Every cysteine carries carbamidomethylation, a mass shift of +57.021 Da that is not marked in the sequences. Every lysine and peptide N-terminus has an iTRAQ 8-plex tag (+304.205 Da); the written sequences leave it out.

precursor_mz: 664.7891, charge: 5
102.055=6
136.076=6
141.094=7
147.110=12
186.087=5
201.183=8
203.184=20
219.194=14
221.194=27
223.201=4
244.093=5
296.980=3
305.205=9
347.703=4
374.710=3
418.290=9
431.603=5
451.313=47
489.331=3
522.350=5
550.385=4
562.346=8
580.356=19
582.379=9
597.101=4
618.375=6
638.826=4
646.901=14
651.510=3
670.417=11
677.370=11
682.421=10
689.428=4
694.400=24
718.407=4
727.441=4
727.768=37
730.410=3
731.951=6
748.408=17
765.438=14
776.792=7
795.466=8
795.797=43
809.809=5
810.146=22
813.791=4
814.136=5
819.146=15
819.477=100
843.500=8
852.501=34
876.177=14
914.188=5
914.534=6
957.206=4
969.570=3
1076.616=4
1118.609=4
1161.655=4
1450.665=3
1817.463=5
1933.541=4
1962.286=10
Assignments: 451.313 (y1 +K), 580.356 (y2 +E), 694.400 (y3 +N), 347.703 (y3^2), 765.438 (y4 +A), 418.290 (b1 +I), 489.331 (b2 +A), 618.375 (b3 +E), 582.379 (b5^2 +LK), 646.901 (b6^2 +E), 682.421 (b7^2 +A), 731.951 (b8^2 +V), 670.417 (b10^3 +NK), 689.428 (b11^3 +G), 727.768 (b12^3 +D), 776.792 (b13^3 +F), 795.797 (b14^3 +G), 819.477 (b15^3 +A), 852.501 (b16^3 +V), 876.177 (b17^3 +A), 914.188 (b18^3 +N), 957.206 (b19^3 +E), 562.346 (y2-H2O), 677.370 (y3-NH3), 748.408 (y4-NH3), 374.710 (y4-NH3^2), 186.087 (int. AN), 244.093 (int. NE), 102.055 (E immonium), 914.534 (b18^3+i)
Proposed peptide: IAELKEAVNKGDFGAVANEK
P(correct): 0.99
Could also be: none in contention
Modifications: only the fixed ones
Formula: C120[13C]28H247N37[15N]4O43
Monoisotopic mass: 3318.9222 Da
Explained intensity: 66%
Order not shown by the fragments: L4-K5, N9-K10

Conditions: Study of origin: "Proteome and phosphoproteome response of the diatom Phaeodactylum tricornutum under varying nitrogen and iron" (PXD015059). Origin (species): Phaeodactylum tricornutum. The diatom Phaeodactylum tricornutum was grown under varying iron levels over a diel cycle, or under short-term nitrogen changes with different nitrogen sources. The proteome and phosphoproteome were profiled with iTRAQ labelling to find phosphorylation changes tied to nutrient status. Sample details: material: cells; fraction: fraction 3. MS/MS acquired on LTQ Orbitrap Velos.